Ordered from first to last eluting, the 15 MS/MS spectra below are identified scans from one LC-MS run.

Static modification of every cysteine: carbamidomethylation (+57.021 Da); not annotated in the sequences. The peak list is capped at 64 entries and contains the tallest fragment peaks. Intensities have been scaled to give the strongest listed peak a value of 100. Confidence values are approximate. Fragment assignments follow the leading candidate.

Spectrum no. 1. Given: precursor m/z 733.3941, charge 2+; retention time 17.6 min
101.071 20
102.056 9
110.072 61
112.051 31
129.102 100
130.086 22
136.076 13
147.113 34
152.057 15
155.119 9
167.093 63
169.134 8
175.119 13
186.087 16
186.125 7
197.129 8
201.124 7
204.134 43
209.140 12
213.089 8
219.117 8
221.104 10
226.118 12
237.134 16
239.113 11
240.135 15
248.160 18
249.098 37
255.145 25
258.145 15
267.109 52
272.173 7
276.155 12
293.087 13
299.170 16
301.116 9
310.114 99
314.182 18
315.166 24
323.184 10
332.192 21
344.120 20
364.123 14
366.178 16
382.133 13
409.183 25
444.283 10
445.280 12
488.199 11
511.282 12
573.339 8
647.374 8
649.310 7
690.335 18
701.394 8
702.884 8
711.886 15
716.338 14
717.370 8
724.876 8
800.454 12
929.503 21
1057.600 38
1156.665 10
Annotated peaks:
129.102,y1-H2O
310.114,b2
110.072,H immonium
204.134,y2
1057.600,y9
147.113,y1
409.183,b3
315.166,y3-NH3
130.086,y1-NH3
332.192,y3
929.503,y8
101.071,Q immonium
314.182,y3-H2O
299.170,internal LQG
445.280,y4
1156.665,y10
102.056,E immonium
647.374,y11(2+)
724.876,precursor-NH3(2+)
573.339,y5
701.394,y6
186.125,y2-H2O
Ranking:
#1 (carb)-EHVKEVQQLQGK (0.99)
Calculated mass: 1464.7685 Da
Share of listed intensity explained: 48%
Neutral mass: 1464.774 Da

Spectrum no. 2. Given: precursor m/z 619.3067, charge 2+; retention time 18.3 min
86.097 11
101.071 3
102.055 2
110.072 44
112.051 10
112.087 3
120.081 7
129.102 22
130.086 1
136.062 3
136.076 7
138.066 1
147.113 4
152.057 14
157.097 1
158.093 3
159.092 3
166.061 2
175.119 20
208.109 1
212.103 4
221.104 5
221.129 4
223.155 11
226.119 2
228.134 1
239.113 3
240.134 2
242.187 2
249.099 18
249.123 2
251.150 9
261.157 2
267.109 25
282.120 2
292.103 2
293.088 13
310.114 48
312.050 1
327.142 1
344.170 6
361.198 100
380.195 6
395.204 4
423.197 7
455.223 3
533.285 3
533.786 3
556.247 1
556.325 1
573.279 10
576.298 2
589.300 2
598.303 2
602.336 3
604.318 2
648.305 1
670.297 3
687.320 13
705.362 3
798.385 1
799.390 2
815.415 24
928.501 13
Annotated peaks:
361.198,y2
310.114,b2
110.072,H immonium
815.415,y6
175.119,y1
687.320,y5
928.501,y7
86.097,L/I immonium
223.155,internal HI-CO
573.279,y4
251.150,internal HI
423.197,b3
212.103,internal NP
395.204,a3
533.786,y8(2+) M+1
455.223,internal KNPD
159.092,W immonium
533.285,y8(2+)
670.297,y5-NH3
112.087,R-NH3 immonium
158.093,y1-NH3
102.055,E immonium
282.120,a2
242.187,internal IK
292.103,b2-H2O
798.385,y6-NH3
556.247,y4-NH3
648.305,b5-NH3
Ranking:
#1 (carb)-EHIKNPDWR (0.99)
Calculated mass: 1236.6000 Da
Share of listed intensity explained: 65%
Neutral mass: 1236.599 Da

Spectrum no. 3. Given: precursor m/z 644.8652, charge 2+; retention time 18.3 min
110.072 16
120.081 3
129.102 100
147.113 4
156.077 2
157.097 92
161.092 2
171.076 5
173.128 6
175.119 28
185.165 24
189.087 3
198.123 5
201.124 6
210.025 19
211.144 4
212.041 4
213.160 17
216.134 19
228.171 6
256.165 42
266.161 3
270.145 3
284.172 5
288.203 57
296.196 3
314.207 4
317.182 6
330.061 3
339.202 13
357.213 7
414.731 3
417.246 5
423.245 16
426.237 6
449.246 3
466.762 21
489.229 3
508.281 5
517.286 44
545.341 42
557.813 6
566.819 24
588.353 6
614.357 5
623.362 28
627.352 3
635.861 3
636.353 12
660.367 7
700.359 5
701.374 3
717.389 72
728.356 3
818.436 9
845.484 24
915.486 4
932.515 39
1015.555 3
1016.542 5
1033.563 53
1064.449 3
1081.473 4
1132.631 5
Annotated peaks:
129.102,a1
157.097,b1
717.389,y6
288.203,y2
1033.563,y9
517.286,y9(2+)
256.165,b2
545.341,y4
932.515,y8
175.119,y1
845.484,y7
566.819,y10(2+)
466.762,y8(2+)
216.134,internal SK
423.245,y7(2+)
339.202,b3-H2O
636.353,precursor-NH3(2+)
660.367,y5
357.213,b3
317.182,internal TSK
426.237,b4-H2O
201.124,internal VT
557.813,b10(2+)
228.171,a2
173.128,internal VT-CO
171.076,internal TS-H2O
417.246,y3
198.123,internal SK-H2O
508.281,y9-H2O(2+)
1132.631,y10
1016.542,y9-NH3
700.359,y6-NH3
915.486,y8-NH3
1015.555,y9-H2O
414.731,y7-NH3(2+)
189.087,internal TS
635.861,precursor-H2O(2+)
161.092,internal TS-CO
Ranking:
#1 (carb)-LVTSKGDKELR (0.99)
Calculated mass: 1287.7147 Da
Share of listed intensity explained: 81%
Neutral mass: 1287.716 Da

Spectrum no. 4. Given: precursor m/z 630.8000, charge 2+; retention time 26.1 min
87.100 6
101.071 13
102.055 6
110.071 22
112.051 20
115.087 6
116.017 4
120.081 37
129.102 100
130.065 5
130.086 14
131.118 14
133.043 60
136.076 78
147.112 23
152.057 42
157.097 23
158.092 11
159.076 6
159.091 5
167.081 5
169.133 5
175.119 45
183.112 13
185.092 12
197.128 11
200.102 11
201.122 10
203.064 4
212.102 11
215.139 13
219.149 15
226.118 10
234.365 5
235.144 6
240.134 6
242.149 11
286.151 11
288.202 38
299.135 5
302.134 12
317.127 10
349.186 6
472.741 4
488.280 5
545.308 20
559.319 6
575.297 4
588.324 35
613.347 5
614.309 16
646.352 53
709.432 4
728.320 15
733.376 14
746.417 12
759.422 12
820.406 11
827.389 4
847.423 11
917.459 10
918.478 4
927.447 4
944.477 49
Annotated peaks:
129.102,a1
133.043,C(cam) immonium
646.352,y6
944.477,y9
175.119,y1
288.202,y2
157.097,b1
545.308,y5
733.376,y7
847.423,y8
158.092,y1-NH3
317.127,b2
102.055,E immonium
299.135,internal PNS
488.280,y4
927.447,y9-NH3
472.741,y9(2+)
Ranking:
#1 (carb)-LCPNSTGAEIR (0.90)
Calculated mass: 1259.5928 Da
Share of listed intensity explained: 43%
Neutral mass: 1259.585 Da

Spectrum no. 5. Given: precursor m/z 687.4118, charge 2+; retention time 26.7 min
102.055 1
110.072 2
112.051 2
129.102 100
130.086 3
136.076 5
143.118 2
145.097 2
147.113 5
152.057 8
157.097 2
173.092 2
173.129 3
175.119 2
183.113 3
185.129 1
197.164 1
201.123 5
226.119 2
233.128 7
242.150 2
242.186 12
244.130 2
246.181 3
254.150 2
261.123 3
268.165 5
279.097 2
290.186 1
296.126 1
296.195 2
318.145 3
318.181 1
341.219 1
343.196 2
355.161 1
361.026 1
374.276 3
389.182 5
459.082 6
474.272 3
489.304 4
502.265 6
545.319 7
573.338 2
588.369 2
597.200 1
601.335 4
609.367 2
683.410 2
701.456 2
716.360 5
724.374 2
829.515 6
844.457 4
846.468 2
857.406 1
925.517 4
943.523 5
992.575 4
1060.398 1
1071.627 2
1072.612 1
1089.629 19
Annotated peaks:
129.102,a1
1089.629,y10
545.319,y10(2+)
233.128,internal PY-CO
829.515,y8
502.265,internal PYGAL
136.076,Y immonium
389.182,internal PYGA
147.113,y1
268.165,b2-NH3
601.335,internal PYGALV
489.304,y4
992.575,y9
246.181,y2
261.123,internal PY
374.276,y3
130.086,y1-NH3
318.145,internal PYG
588.369,y5
609.367,y11(2+)
244.130,internal DK
701.456,y6
1071.627,y10-H2O
157.097,b1
343.196,internal VDK
242.150,internal GAL
185.129,internal AL
1072.612,y10-NH3
341.219,internal GALV
Ranking:
#1 (carb)-LKPYGALVDKVK (0.99)
Calculated mass: 1372.8078 Da
Share of listed intensity explained: 69%
Neutral mass: 1372.809 Da

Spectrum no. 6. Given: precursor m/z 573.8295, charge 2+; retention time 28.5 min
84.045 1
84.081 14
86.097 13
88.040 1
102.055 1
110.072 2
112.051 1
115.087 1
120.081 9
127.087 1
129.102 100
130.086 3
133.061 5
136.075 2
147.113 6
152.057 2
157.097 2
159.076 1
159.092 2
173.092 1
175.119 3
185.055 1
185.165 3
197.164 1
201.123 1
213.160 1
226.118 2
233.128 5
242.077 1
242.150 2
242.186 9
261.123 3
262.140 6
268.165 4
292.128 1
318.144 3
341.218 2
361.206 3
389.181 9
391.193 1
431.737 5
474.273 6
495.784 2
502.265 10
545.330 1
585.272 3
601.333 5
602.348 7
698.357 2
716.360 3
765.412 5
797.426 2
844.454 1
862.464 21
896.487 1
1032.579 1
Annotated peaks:
129.102,a1
862.464,y8
84.081,K-NH3 immonium
86.097,L/I immonium
502.265,internal PYGAL
389.181,internal PYGA
602.348,y6
147.113,y1
262.140,y2
601.333,internal PYGALV
233.128,internal PY-CO
765.412,y7
431.737,y8(2+)
268.165,b2-NH3
185.165,internal LV-CO
130.086,y1-NH3
318.144,internal PYG
261.123,internal PY
361.206,y3
242.150,internal GAL
136.075,Y immonium
495.784,y9(2+)
157.097,b1
341.218,internal GALV
844.454,y8-H2O
88.040,D immonium
292.128,internal YGA
545.330,y5
213.160,internal LV
Ranking:
#1 (carb)-LKPYGALVDK (0.99)
Calculated mass: 1145.6445 Da
Share of listed intensity explained: 78%
Neutral mass: 1145.644 Da

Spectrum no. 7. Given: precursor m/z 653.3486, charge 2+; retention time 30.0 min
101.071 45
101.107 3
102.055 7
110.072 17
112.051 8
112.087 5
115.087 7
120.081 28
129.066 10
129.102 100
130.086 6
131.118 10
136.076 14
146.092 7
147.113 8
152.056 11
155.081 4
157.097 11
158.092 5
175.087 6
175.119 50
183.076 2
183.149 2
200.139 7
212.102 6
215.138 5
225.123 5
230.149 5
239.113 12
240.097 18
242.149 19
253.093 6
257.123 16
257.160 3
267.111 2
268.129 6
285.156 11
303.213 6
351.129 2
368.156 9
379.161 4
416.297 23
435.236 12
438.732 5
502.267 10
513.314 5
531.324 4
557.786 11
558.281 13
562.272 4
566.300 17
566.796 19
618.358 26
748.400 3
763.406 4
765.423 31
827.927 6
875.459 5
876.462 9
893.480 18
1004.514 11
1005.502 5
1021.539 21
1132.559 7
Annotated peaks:
129.102,a1
175.119,y1
101.071,Q immonium
765.423,y6
120.081,F immonium
618.358,y5
416.297,y3
1021.539,y8
566.796,y9-NH3(2+)
893.480,y7
566.300,b9(2+)
257.123,internal QQ
557.786,b9-NH3(2+)
1004.514,y8-NH3
157.097,b1
285.156,b2
502.267,y8-H2O(2+)
876.462,y7-NH3
1132.559,y9-NH3
303.213,y2
268.129,b2-NH3
438.732,y7-NH3(2+)
513.314,y4-H2O
112.087,R-NH3 immonium
158.092,y1-NH3
531.324,y4
101.107,K immonium
257.160,a2
748.400,y6-NH3
Ranking:
#1 (carb)-IQQQFSDLKR (0.99)
Calculated mass: 1304.6837 Da
Share of listed intensity explained: 65%
Neutral mass: 1304.683 Da

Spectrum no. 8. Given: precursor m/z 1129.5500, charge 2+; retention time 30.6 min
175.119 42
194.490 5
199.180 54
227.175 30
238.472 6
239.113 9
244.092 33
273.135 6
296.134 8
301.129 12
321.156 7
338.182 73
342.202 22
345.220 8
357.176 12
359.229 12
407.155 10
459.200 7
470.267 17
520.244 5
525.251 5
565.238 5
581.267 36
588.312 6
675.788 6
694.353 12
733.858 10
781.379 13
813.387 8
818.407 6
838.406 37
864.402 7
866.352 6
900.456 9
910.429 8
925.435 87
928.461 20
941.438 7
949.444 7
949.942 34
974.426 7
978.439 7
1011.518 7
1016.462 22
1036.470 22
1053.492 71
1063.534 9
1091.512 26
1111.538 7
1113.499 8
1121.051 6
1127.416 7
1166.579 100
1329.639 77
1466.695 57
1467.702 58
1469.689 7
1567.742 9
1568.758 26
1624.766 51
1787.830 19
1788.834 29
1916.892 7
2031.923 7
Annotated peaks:
1166.579,y11
925.435,y9
1329.639,y12
338.182,y2
1053.492,y10
1467.702,y13 M+1
1466.695,y13
199.180,a2
1624.766,y15
175.119,y1
838.406,y8
581.267,y5
949.942,y17-NH3(2+)
244.092,internal DQ
227.175,b2
1788.834,y16 M+1
1568.758,y14 M+1
1091.512,b9
1036.470,y10-NH3
342.202,b3
928.461,b8
1787.830,y16
470.267,b4
781.379,y7
301.129,internal HY
694.353,y6
357.176,internal IDQ
733.858,y13(2+)
407.155,internal DQY
900.456,a8
1567.742,y14
239.113,internal TH
910.429,b8-H2O
296.134,internal GTH
949.444,y17-H2O(2+)
459.200,internal YGTH
321.156,y2-NH3
273.135,internal HY-CO
Ranking:
#1 LIDQYGTHYLQSGSLGGEYR with an M+1 precursor (0.90)
Calculated mass: 2256.0811 Da
Share of listed intensity explained: 86%
Neutral mass: 2257.085 Da (M+1 peak)

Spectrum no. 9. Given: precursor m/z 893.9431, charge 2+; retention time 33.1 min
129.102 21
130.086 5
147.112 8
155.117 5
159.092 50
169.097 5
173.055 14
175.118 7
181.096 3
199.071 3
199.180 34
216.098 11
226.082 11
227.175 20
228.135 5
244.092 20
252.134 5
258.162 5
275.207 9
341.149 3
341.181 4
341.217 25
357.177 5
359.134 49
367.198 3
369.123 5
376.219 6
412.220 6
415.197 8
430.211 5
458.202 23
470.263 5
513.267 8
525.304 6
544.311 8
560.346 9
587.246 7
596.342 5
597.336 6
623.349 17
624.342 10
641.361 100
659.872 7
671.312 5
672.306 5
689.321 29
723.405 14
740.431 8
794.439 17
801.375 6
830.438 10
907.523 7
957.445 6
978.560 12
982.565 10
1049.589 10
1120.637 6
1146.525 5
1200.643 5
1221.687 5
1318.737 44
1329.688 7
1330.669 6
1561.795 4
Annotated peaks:
641.361,y6
159.092,W immonium
359.134,b2
458.202,b3
129.102,y1-H2O
623.349,y6-H2O
173.055,b1
723.405,y7-NH3
982.565,y10
624.342,y6-NH3
740.431,y7
544.311,y5
147.112,y1
415.197,internal WVE
907.523,y9-H2O
1329.688,y13
587.246,b4
376.219,y3
1200.643,y12
1146.525,b10
130.086,y1-NH3
169.097,internal PA
430.211,a3
367.198,internal PPAT
Ranking:
#1 (carb)-EWVESMGGKVPPATQK (0.99)
Calculated mass: 1785.8720 Da
Share of listed intensity explained: 50%
Neutral mass: 1785.872 Da

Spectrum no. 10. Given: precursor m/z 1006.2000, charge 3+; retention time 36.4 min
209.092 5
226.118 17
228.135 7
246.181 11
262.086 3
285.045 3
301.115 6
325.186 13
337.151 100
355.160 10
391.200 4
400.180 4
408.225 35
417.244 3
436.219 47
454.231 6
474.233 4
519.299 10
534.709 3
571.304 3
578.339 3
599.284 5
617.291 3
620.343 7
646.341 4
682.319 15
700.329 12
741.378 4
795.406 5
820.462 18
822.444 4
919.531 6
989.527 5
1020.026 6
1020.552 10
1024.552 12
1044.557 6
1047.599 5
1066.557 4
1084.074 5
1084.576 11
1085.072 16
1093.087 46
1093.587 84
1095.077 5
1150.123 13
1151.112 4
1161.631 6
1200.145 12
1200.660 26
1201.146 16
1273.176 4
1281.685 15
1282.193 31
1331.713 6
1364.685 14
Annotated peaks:
337.151,b3-H2O
1093.587,y19(2+) M+1
436.219,b4-H2O
1093.087,y19(2+)
1282.193,y22(2+) M+1
820.462,y7
226.118,internal PQ
1085.072,y19-NH3(2+) M+1
1281.685,y22(2+)
682.319,internal PPSRDE
325.186,internal PQV
700.329,b6-H2O
1200.145,y21(2+)
246.181,y2
1084.576,y19-NH3(2+)
519.299,y4
355.160,b3
620.343,y5
228.135,internal QV
1161.631,y10
454.231,b4
919.531,y8
1044.557,y18(2+)
1084.074,y19-H2O(2+)
599.284,b5-H2O
1047.599,y9
209.092,b2-H2O
1273.176,y22-NH3(2+)
391.200,internal QVY
617.291,b5
262.086,internal TC
Ranking:
#1 EPQVYTLPPSRDELTKNQVSLTCLVK with an M+1 precursor (0.90)
Calculated mass: 3014.5747 Da
Share of listed intensity explained: 73%
Neutral mass: 3015.578 Da (M+1 peak)

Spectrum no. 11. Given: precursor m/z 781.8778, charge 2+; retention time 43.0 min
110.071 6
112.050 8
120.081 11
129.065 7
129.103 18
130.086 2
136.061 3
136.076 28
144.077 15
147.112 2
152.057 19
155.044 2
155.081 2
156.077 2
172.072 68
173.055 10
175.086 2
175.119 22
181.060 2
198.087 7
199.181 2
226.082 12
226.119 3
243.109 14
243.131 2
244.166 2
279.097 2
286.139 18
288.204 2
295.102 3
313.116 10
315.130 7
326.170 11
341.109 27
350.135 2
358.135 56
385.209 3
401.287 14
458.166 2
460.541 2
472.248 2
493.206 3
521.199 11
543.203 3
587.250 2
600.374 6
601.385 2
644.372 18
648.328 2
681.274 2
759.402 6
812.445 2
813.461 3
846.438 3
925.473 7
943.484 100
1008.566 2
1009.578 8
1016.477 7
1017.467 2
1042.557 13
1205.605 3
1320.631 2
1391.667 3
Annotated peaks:
943.484,y8
172.072,b1
358.135,b3
136.076,Y immonium
341.109,b3-NH3
175.119,y1
644.372,y5
144.077,a1
243.109,b2
401.287,y3
1042.557,y9
226.082,b2-NH3
521.199,b4
925.473,y8-H2O
759.402,y6
1205.605,y10
493.206,a4
846.438,y7
1391.667,y12
543.203,internal PSDQD
350.135,internal ADY
472.248,y8(2+)
279.097,internal DY
1320.631,y11
288.204,y2
Ranking:
#1 (carb)-QADYVPSDQDLLR (0.99)
Calculated mass: 1561.7373 Da
Share of listed intensity explained: 68%
Neutral mass: 1561.741 Da

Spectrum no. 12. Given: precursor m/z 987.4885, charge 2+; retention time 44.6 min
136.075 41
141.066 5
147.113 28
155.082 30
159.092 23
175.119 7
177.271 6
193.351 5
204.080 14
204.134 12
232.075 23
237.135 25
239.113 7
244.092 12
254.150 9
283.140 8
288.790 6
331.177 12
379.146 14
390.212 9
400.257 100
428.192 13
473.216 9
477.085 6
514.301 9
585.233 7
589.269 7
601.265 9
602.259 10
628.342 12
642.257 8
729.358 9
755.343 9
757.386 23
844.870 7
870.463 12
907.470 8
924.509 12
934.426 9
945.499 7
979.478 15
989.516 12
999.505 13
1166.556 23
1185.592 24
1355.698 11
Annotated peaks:
400.257,y4
155.082,internal PG
147.113,y1
1185.592,y10
159.092,W immonium
757.386,y7
999.505,y9
870.463,y8
244.092,internal NE
628.342,y6
1355.698,y12
602.259,b5-NH3
473.216,b4-NH3
514.301,y5
254.150,internal PGV
Ranking:
#1 (carb)-KGFNEGLWEIENNPGVK (0.99)
Calculated mass: 1972.9643 Da
Share of listed intensity explained: 48%
Neutral mass: 1972.962 Da

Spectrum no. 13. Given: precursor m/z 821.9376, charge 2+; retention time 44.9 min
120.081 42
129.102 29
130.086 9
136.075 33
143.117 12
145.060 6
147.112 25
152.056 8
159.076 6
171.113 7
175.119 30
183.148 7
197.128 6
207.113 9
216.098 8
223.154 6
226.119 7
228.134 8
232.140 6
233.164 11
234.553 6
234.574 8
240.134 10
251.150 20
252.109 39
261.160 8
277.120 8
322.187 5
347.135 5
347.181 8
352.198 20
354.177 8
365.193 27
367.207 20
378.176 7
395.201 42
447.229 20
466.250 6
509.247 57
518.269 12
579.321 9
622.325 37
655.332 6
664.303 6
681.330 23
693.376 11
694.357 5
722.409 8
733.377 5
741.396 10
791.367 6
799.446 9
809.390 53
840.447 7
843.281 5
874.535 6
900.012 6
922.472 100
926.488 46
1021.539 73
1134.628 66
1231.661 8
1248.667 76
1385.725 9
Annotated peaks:
922.472,y8
1248.667,y11
1021.539,y9
1134.628,y10
509.247,b4
809.390,y7
395.201,b3
252.109,internal HN
622.325,b5
136.075,Y immonium
175.119,y1
365.193,internal LHN
681.330,y6
251.150,internal LH
447.229,y4
367.207,a3
518.269,y5
240.134,b2-H2O
741.396,y13-NH3(2+)
1385.725,y12
216.098,internal SQ
228.134,internal NL
145.060,b1
159.076,internal AS
223.154,internal LH-CO
664.303,y6-NH3
232.140,y2
Ranking:
#1 (carb)-TLHNLVIQYASQGR (0.99)
Calculated mass: 1641.8587 Da
Share of listed intensity explained: 67%
Neutral mass: 1641.861 Da

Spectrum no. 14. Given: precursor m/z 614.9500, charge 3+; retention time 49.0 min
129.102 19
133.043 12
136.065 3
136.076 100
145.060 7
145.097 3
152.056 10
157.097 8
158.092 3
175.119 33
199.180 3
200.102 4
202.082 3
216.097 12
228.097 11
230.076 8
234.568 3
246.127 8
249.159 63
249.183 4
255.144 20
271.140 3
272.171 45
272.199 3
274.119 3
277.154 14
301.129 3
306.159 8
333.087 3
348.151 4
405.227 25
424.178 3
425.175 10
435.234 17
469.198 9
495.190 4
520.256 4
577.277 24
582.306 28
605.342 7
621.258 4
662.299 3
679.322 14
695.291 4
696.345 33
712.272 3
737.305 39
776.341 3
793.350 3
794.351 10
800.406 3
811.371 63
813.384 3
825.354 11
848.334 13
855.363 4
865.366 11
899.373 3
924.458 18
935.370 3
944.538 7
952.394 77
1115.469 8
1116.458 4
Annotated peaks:
136.076,Y immonium
952.394,y8
249.159,internal LY-CO
737.305,y6
175.119,y1
405.227,y3
577.277,y5
277.154,internal LY
848.334,y7-NH3
133.043,C(cam) immonium
216.097,internal SQ
865.366,y7
1115.469,y9
306.159,y2
230.076,internal GDG
145.060,b1
520.256,y4
935.370,y8-NH3
158.092,y1-NH3
424.178,y7-H2O(2+)
662.299,b12(2+)
202.082,b2
333.087,internal CGD
Ranking:
#1 (carb)-TGDGKILYSQCGDVMR (0.90)
Calculated mass: 1841.8400 Da
Share of listed intensity explained: 53%
Neutral mass: 1841.828 Da

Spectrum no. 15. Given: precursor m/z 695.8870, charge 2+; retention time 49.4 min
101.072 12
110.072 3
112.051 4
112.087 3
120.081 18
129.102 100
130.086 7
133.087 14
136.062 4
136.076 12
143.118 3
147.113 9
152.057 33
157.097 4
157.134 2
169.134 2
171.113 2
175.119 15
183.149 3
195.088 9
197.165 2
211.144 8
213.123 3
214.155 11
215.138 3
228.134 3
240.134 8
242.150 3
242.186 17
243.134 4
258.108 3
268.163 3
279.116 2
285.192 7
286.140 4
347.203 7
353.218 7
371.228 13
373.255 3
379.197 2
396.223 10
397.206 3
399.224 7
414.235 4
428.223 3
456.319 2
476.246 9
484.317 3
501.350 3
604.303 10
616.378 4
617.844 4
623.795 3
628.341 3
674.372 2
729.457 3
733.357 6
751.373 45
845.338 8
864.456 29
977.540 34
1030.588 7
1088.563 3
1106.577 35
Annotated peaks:
129.102,a1
751.373,y6
1106.577,y9
977.540,y8
864.456,y7
120.081,F immonium
175.119,y1
371.228,internal KEL
101.072,Q immonium
396.223,b3-H2O
604.303,y5
476.246,y4
353.218,internal KEL-H2O
347.203,y3
285.192,b2
733.357,y6-H2O
157.097,b1
243.134,internal EL
617.844,y10(2+)
414.235,b3
1088.563,y9-H2O
397.206,b3-NH3
215.138,internal EL-CO
112.087,R-NH3 immonium
258.108,internal QE
268.163,b2-NH3
Ranking:
#1 (carb)-LKELIFQETAR (0.99)
Calculated mass: 1389.7616 Da
Share of listed intensity explained: 63%
Neutral mass: 1389.759 Da

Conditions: The sample originates from Homo sapiens. The sample: material: lung tissue; clinical group: lung squamous cell carcinoma tumor; method: label-free LC-MS/MS, Q Exactive, basic reversed-phase fractionation; fraction: bRPLC fraction 04. Proteins were cut into peptides with trypsin. Fragmentation | HCD.